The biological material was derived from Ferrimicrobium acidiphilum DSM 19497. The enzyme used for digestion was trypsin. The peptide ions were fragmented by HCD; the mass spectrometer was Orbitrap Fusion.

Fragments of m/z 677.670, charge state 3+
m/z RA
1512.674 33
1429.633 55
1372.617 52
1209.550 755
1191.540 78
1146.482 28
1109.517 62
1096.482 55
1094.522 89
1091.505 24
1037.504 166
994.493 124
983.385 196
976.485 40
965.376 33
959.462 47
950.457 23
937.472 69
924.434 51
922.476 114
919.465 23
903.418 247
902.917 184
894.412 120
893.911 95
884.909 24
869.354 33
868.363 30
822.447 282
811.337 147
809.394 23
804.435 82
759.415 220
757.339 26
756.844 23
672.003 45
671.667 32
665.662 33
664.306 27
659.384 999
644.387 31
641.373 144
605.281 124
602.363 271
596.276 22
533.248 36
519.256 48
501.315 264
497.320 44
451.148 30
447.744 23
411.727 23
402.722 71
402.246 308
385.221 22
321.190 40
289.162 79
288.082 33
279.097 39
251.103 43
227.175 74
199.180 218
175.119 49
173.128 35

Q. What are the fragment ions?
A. 175.119 = y1; 289.162 = y2; 402.246 = y3; 501.315 = y4; 602.363 = y5; 659.384 = y6; 822.447 = y7; 411.727 = y7++; 937.472 = y8; 994.493 = y9; 1109.517 = y10; 902.917 = y15++; 959.462 = y16++; 227.175 = b2; 497.320 = b4; 644.387 = b5; 759.415 = b6; 922.476 = b7; 1037.504 = b8; 519.256 = b8++; 1094.522 = b9; 1209.550 = b10; 605.281 = b10++; 1372.617 = b11; 1429.633 = b12; 385.221 = y3-NH3; 641.373 = y6-H2O; 321.190 = y6-H2O++; 804.435 = y7-H2O; 402.722 = y7-H2O++; 919.465 = y8-H2O; 976.485 = y9-H2O; 1091.505 = y10-H2O; 893.911 = y15-H2O++; 950.457 = y16-H2O++; 1191.540 = b10-H2O; 596.276 = b10-H2O++; 1512.674 = b13-H2O; 756.844 = b13-H2O++; 757.339 = b13-NH3++; 199.180 = a2; 671.667 = parent-H2O+++; 251.103 = DY-CO internal; 279.097 = DY internal; 288.082 = DGD internal; 451.148 = DYDG internal; 533.248 = NRFD internal; 672.003 = parent-H2O+++ iso1; 894.412 = y15-H2O++ iso1; 903.418 = y15++ iso1

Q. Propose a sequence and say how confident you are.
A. LINRFDYDGDYGTVLNR (0.99)

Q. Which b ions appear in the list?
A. b2, b4, b5, b6, b7, b8, b9, b10, b11 and b12.

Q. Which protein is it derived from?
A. NAD dependent epimerase/dehydratase family protein (FEAC_10160, A0A0D8FYD1), residues 206 to 222.

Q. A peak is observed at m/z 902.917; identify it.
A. m/z 902.917 is due to y15++, that is, the last 15 residues (NRFDYDGDYGTVLNR), charge 2+.

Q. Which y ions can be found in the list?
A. y1, y2, y3, y4, y5, y6, y7, y8, y9, y10, y15 and y16.